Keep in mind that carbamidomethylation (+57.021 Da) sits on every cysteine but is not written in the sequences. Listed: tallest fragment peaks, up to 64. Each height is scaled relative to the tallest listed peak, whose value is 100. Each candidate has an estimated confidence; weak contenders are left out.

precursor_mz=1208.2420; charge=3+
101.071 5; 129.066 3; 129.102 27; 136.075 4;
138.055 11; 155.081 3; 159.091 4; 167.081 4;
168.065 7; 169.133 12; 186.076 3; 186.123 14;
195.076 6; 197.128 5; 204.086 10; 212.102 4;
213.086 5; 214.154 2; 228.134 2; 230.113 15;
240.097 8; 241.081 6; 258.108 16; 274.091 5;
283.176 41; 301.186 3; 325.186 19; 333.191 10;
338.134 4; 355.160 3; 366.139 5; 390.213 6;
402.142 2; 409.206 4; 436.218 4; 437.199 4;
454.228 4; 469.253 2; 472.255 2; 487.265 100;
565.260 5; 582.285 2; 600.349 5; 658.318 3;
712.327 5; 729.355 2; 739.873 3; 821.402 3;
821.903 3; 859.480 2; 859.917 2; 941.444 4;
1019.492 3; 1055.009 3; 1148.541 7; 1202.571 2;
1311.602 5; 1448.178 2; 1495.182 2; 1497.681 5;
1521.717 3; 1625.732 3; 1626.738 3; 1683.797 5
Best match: QEPVQFGEIGGHTQINYVQWYECGTTIPGKW (prob. 99%)
Calculated mass: 3621.6987 Da
Mass error: +1.5 ppm
Intensity explained: 73%
Backbone bonds with an ion: 14 of 30
Organism: Equus caballus
Observed mass: 3621.704 Da
Matched peaks:
101.071 5 [a1]; 129.066 3 [?]; 129.102 27 [?]; 136.075 4 [imm. Y];
138.055 11 [?]; 155.081 3 [int PG]; 159.091 4 [imm. W]; 167.081 4 [?];
168.065 7 [?]; 169.133 12 [int PV-CO]; 186.076 3 [?]; 186.123 14 [int GK];
195.076 6 [?]; 197.128 5 [int PV]; 204.086 10 [?]; 212.102 4 [?];
213.086 5 [?]; 214.154 2 [?]; 228.134 2 [int VQ]; 230.113 15 [a2];
240.097 8 [b2-H2O]; 241.081 6 [b2-NH3]; 258.108 16 [b2]; 274.091 5 [?];
283.176 41 [int PGK]; 301.186 3 [?]; 325.186 19 [int PVQ]; 333.191 10 [y2];
338.134 4 [b3-NH3]; 355.160 3 [b3]; 366.139 5 [?]; 390.213 6 [y3];
402.142 2 [?]; 409.206 4 [?]; 436.218 4 [b4-H2O]; 437.199 4 [b4-NH3];
454.228 4 [b4]; 469.253 2 [y4-H2O]; 472.255 2 [int PVQF]; 487.265 100 [y4];
565.260 5 [b5-NH3]; 582.285 2 [b5]; 600.349 5 [y5]; 658.318 3 [int PVQFGE];
712.327 5 [b6-NH3]; 729.355 2 [b6]; 739.873 3 [?]; 821.402 3 [?];
821.903 3 [?]; 859.480 2 [?]; 859.917 2 [?]; 941.444 4 [b17-NH3^2];
1019.492 3 [y9]; 1055.009 3 [b19-NH3^2]; 1148.541 7 [y10]; 1202.571 2 [prec-NH3^3];
1311.602 5 [y11]; 1448.178 2 [?]; 1495.182 2 [?]; 1497.681 5 [y12];
1521.717 3 [?]; 1625.732 3 [y13]; 1626.738 3 [y13+i]; 1683.797 5 [?]

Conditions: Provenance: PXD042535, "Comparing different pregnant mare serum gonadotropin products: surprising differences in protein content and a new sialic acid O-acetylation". Sample organism: Equus caballus. The study compares the protein composition and the site-specific N-glycosylation of four commercial pregnant mare serum gonadotropin (equine chorionic gonadotropin) products by proteomics. Each product is one run, analysed for protein identification and glycopeptides. Sample details: material: pregnant mare serum gonadotropin product; product: company D. Proteins were subjected to digestion with trypsin. Mass spectrometer used: Q Exactive.